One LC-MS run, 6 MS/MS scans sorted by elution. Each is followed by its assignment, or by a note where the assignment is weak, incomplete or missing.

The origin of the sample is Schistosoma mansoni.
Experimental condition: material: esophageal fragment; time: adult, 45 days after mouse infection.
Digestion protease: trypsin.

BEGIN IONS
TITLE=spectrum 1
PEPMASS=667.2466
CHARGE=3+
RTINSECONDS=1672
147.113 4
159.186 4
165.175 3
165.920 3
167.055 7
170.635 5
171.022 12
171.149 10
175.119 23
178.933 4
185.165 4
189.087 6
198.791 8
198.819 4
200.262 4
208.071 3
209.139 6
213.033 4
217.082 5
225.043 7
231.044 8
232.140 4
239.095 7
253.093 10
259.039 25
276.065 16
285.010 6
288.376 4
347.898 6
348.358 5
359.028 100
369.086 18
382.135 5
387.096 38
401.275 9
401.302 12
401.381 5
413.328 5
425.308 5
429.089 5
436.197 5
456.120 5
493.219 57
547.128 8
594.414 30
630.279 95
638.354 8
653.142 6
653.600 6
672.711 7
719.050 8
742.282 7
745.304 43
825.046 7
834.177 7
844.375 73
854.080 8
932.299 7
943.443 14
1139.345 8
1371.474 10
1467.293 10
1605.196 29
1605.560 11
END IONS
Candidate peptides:
  C[Pyro-carbamidomethyl]DQC[Carbamidomethyl]EEDHVVDHGTC[Carbamidomethyl]R | 0.75
  other | 0.25
Annotation:
m/z 175.119: y1
m/z 231.044: a2
m/z 253.093: internal DH
m/z 259.039: b2
m/z 369.086: b3-H2O
m/z 382.135: internal EDH
m/z 387.096: b3
m/z 436.197: y3
m/z 493.219: y4
m/z 547.128: b4
m/z 630.279: y5
m/z 745.304: y6
m/z 844.375: y7
m/z 943.443: y8
m/z 1139.345: b9-NH3

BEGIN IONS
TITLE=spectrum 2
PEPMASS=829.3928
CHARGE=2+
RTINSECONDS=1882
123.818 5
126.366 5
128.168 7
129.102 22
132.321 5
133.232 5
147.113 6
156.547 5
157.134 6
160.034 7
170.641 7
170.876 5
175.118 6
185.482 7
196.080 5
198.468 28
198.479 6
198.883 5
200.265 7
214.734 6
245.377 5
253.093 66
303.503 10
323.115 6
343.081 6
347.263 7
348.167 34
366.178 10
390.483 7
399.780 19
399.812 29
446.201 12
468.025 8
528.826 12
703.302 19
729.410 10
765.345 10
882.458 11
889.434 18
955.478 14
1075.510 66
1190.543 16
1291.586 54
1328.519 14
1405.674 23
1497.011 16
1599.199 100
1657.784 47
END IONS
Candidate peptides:
  HDITDWEQEKAER as its M+1 isotope | 0.90
Calculated monoisotopic mass: 1655.7540 Da
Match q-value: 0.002
Annotation:
m/z 175.118: y1
m/z 253.093: b2
m/z 348.167: b3-H2O
m/z 366.178: b3
m/z 889.434: y7
m/z 1075.510: y8
m/z 1190.543: y9
m/z 1291.586: y10

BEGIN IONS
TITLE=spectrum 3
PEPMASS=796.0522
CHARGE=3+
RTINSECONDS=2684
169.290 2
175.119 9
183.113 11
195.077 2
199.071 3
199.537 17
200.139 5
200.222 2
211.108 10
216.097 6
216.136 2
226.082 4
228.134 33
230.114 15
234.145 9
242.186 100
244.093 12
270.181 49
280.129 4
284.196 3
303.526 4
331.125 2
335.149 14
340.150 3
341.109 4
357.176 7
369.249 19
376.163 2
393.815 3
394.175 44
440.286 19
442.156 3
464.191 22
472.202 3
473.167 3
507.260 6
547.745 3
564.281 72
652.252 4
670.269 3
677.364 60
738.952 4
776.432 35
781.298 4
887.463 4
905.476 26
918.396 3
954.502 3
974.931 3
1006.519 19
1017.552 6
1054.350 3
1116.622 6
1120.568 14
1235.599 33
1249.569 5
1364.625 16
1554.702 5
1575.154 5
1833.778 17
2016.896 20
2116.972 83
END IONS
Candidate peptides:
  [Carbamidomethyl]-VLVALVQGDRDENQNVDEC[Carbamidomethyl]R | 0.35
  other | 0.65
Annotation:
m/z 175.119: y1
m/z 242.186: a2
m/z 270.181: b2
m/z 284.196: internal LVA
m/z 335.149: y2
m/z 369.249: b3
m/z 440.286: b4
m/z 464.191: y3
m/z 1833.778: y15
m/z 2116.972: y18

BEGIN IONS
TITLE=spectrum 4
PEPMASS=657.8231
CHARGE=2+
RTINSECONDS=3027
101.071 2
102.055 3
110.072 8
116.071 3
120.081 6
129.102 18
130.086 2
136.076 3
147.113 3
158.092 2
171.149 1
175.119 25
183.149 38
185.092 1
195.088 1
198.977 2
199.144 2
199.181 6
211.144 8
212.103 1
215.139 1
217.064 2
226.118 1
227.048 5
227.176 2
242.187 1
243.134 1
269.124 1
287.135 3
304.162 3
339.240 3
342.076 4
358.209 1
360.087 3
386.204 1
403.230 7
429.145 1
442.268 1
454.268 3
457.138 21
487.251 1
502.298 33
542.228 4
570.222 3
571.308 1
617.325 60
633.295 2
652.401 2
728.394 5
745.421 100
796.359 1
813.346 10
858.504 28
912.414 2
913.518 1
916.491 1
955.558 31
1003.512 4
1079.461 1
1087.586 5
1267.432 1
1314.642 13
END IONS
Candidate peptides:
  C[Pyro-carbamidomethyl]TDPIKDVVER | 0.75
  other | 0.25
Annotation:
m/z 102.055: imm(E)
m/z 158.092: y1-NH3
m/z 171.149: internal VV-CO
m/z 175.119: y1
m/z 183.149: internal PI-CO
m/z 199.144: internal VV
m/z 211.144: internal PI
m/z 217.064: a2
m/z 227.048: b2-H2O
m/z 242.187: internal IK
m/z 287.135: y2-NH3
m/z 304.162: y2
m/z 339.240: internal PIK
m/z 342.076: b3-H2O
m/z 360.087: b3
m/z 386.204: y3-NH3
m/z 403.230: y3
m/z 429.145: a4
m/z 442.268: internal KDVV
m/z 454.268: internal DPIK
m/z 457.138: b4
m/z 502.298: y4
m/z 542.228: a5
m/z 570.222: b5
m/z 617.325: y5
m/z 652.401: internal PIKDVV
m/z 728.394: y6-NH3
m/z 745.421: y6
m/z 813.346: b7
m/z 858.504: y7
m/z 912.414: b8
m/z 955.558: y8
m/z 1314.642: parent

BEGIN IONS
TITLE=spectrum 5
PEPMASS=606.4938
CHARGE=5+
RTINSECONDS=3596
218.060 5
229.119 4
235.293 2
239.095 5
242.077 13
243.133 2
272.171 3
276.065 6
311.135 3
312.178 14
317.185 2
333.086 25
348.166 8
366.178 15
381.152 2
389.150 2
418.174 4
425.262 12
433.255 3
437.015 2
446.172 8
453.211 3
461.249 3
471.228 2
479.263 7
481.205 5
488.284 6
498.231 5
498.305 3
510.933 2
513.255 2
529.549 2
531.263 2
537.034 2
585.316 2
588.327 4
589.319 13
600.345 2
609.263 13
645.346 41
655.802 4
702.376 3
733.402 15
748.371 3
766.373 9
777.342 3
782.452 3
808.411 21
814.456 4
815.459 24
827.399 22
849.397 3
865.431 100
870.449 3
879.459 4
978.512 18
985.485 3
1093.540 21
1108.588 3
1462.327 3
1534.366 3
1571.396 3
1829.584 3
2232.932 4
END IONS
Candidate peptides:
  EVHLKPDSNWGGN[Deamidated]GLLGC[Carbamidomethyl]DIGYGYLHR | 0.70
  EVHLKPDSN[Deamidated]WGGNGLLGC[Carbamidomethyl]DIGYGYLHR | 0.15
  other | 0.15
Annotation for the first candidate:
m/z 218.060: internal GC[Carbamidomethyl]
m/z 229.119: b2
m/z 276.065: internal C[Carbamidomethyl]D
m/z 312.178: y2
m/z 333.086: internal GC[Carbamidomethyl]D
m/z 348.166: b3-H2O
m/z 366.178: b3
m/z 389.150: internal C[Carbamidomethyl]DI
m/z 425.262: y3
m/z 446.172: internal LGC[Carbamidomethyl]D
m/z 461.249: b4-H2O
m/z 479.263: b4
m/z 498.231: b14 3+
m/z 588.327: y4
m/z 645.346: y5
m/z 655.802: y11 2+
m/z 808.411: y6
m/z 865.431: y7
m/z 978.512: y8
m/z 1093.540: y9

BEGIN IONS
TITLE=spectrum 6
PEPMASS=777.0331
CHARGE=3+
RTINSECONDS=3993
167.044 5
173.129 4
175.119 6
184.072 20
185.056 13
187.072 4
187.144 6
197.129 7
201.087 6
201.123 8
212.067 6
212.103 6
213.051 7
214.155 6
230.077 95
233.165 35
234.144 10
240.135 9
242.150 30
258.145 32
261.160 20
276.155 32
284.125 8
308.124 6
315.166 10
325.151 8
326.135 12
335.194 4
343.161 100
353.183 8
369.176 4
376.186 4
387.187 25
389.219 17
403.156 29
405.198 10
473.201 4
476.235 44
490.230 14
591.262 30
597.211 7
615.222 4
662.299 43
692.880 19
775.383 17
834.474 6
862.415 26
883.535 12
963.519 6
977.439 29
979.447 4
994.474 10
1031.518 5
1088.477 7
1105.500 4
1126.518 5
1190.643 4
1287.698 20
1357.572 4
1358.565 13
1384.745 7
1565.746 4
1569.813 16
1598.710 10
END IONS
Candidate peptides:
  NDLFLQLQTEQDSLADAEEK and a sodium ion in place of a proton (+21.982 Da), position not fixed by the fragments | 0.90
Annotation:
m/z 173.129: internal SL-CO
m/z 187.072: internal AD
m/z 201.087: internal AE
m/z 201.123: internal SL
m/z 212.067: b2-H2O
m/z 213.051: b2-NH3
m/z 214.155: internal LQ-CO
m/z 230.077: b2
m/z 233.165: internal LF-CO
m/z 242.150: internal LQ
m/z 258.145: y2-H2O
m/z 261.160: internal LF
m/z 276.155: y2
m/z 315.166: a3
m/z 325.151: b3-H2O
m/z 326.135: b3-NH3
m/z 343.161: b3
m/z 376.186: internal DLF
m/z 387.187: y3-H2O
m/z 389.219: internal FLQ
m/z 405.198: y3
m/z 473.201: b4-NH3
m/z 476.235: y4
m/z 490.230: b4
m/z 591.262: y5
m/z 662.299: y6
m/z 775.383: y7
m/z 862.415: y8
m/z 977.439: y9
m/z 1088.477: y10-NH3
m/z 1105.500: y10
m/z 1357.572: y12
m/z 1598.710: y14